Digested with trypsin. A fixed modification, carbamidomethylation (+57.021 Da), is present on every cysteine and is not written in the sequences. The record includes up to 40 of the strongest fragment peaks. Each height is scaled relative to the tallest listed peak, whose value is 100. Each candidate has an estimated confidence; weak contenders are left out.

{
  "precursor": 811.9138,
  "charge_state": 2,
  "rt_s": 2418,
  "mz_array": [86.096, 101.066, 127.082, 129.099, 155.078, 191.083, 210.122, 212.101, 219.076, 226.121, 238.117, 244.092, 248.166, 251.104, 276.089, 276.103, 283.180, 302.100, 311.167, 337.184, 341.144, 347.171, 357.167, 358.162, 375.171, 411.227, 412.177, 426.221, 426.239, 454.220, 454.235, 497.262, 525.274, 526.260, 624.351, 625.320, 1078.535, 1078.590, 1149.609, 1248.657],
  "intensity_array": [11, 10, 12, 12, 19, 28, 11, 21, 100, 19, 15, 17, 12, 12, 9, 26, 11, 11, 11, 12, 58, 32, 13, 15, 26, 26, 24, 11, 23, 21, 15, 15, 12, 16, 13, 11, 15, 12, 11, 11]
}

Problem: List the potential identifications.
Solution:
1. M[+15.9949]AGVVAPQDIVDYTK, very high, 99%

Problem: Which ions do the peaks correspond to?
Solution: 86.096 = imm. L/I; 191.083 = a2; 219.076 = b2; 276.103 = b3; 375.171 = b4; 411.227 = y3; 526.260 = y4; 625.320 = y5; 1078.535 = y9; 1248.657 = y11

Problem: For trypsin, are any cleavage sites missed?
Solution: There are none.

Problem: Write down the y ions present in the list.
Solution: y3, y4, y5, y9 and y11.

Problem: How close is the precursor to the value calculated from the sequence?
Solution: Expected m/z 811.9084; deviation +6.7 ppm.

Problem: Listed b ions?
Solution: b2, b3 and b4.